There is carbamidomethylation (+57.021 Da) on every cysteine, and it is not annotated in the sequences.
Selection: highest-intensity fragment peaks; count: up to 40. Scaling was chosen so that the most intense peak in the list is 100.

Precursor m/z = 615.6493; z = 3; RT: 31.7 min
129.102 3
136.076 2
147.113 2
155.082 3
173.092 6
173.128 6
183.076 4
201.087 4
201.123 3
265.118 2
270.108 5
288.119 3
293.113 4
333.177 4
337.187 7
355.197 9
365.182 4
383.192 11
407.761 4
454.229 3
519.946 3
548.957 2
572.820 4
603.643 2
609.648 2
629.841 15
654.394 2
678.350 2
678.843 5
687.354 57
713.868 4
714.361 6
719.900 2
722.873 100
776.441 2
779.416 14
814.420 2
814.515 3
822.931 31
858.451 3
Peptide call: EASLADNNTDVRLIGEK, 99%
Mods: none
Error: -0.8 ppm
Matched intensity: 89%
Cleavages seen: 10 of 16
Measured neutral mass: 1843.926 Da
Order not fixed by the main ion series: N8-D10, V11-I14, G15-E16
Marked peaks: y(13)++ at 722.873; y(12)++ at 687.354; y(15)++ at 822.931; y(11)++ at 629.841; y(14)++ at 779.416; b(4)-H2O at 383.192; a(2) at 173.092; SL-CO internal at 173.128; y(13)-NH3++ at 714.361; b(3)-H2O at 270.108; y(12)-NH3++ at 678.843; b(2) at 201.087; b(2)-H2O at 183.076; y(10)++ at 572.820; y(7)++ at 407.761; y(13)-H2O++ at 713.868; y(3) at 333.177; y(16)++ at 858.451; b(5)-H2O at 454.229; y(1)-H2O at 129.102; SL internal at 201.123; b(3) at 288.119; y(14)+++ at 519.946; y(7) at 814.515; prec-H2O+++ at 609.648; y(12)-H2O++ at 678.350; y(15)-NH3++ at 814.420; y(1) at 147.113; y(15)+++ at 548.957

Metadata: Conditions of this sample: run type: standard. Fragmentation | HCD. Source: synthetic peptides.